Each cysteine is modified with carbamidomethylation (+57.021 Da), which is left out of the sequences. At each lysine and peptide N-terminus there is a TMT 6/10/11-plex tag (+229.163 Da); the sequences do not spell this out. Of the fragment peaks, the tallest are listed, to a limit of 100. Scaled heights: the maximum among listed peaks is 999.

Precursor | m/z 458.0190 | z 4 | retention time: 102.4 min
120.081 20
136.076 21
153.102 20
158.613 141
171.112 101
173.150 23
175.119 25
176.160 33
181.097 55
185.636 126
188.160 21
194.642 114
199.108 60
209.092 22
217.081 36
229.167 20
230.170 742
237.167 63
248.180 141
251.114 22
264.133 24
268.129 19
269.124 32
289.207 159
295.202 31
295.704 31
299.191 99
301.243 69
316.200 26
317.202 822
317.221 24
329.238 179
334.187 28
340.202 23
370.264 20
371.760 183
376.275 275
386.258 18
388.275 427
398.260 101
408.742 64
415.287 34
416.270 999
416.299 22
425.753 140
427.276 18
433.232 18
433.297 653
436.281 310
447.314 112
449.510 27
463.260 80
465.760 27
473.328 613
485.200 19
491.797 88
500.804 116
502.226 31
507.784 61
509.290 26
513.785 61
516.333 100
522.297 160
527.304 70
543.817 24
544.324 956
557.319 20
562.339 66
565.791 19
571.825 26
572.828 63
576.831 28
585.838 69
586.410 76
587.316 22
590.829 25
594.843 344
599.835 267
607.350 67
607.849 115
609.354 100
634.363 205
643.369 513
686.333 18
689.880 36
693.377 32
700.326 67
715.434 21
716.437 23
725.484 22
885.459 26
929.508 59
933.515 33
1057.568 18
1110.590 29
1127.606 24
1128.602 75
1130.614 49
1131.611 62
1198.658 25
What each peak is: 171.112 int. PT-CO, 181.097 int. PT-H2O, 199.108 int. PT, 217.081 int. SE, 230.170 tag ion, 237.167 y_2++, 289.207 a_1, 317.202 b_1, 371.760 y_4++, 376.275 y_1, 388.275 a_2, 398.260 b_2-H2O, 416.270 b_2, 427.276 y_5-H2O++, 436.281 y_5++, 473.328 y_2, 491.797 y_6-H2O++, 500.804 y_6++, 502.226 int. SEER, 516.333 a_3, 527.304 b_3-NH3, 544.324 b_3, 585.838 y_8-H2O++, 586.410 y_3, 594.843 y_8++, 634.363 y_9-H2O++, 643.369 y_9++, 700.326 int. PTSEER, 725.484 y_4-NH3
Proposed sequence: SVQPTSEERIPK
Match confidence: high
PTMs: only the fixed ones
Chemical formula: C74[13C]8H139N19[15N]2O25
Calculated mass: 1828.0460 Da
Precursor error: +0.5 ppm
Intensity explained: 64%
Bond coverage: 10 of 11
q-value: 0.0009
Protein match: Septin-9 (SEPTIN9, Q9UHD8)
Position in protein: 327-338
Taxon: Homo sapiens

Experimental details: Biological source: Homo sapiens. Conditions of this sample: material: lung tissue; clinical group: never-smoker lung adenocarcinoma without EGFR or ALK alteration; extract: tryptic peptides, high-pH reversed-phase fraction, global proteome; fraction: 11. Protease used: trypsin. Instrument: Q Exactive (fragmentation by HCD).